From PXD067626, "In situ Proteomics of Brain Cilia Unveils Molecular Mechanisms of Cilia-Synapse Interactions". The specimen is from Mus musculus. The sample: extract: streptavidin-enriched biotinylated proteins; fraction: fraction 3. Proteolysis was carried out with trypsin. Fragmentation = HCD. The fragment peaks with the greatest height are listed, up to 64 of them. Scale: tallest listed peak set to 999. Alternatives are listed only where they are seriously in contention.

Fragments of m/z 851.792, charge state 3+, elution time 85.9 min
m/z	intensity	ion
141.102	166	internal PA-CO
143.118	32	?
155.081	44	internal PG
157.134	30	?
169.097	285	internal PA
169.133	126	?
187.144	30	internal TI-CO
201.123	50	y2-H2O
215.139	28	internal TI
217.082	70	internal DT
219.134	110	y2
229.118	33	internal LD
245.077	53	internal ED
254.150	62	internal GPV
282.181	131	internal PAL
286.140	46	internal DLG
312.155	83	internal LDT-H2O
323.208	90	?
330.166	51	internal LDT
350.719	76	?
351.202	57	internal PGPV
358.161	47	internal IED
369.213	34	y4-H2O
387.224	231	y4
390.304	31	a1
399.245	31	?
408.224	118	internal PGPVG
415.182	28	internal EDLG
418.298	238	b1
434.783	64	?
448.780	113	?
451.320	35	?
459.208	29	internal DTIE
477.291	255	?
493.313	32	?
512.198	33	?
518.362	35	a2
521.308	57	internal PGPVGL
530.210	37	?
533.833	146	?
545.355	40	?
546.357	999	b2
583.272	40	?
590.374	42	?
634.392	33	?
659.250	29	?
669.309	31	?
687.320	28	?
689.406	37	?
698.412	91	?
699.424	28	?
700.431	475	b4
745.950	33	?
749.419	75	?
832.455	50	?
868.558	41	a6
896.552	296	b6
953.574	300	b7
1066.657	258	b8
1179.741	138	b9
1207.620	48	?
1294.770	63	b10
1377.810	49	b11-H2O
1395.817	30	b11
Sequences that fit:
1. [+304.2071]-LQPGPVGLLDTIEDLGDEPALS: 0.99
Elemental formula: C107[13C]7H186N24[15N]2O39
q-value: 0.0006
Protein's organism: Mus musculus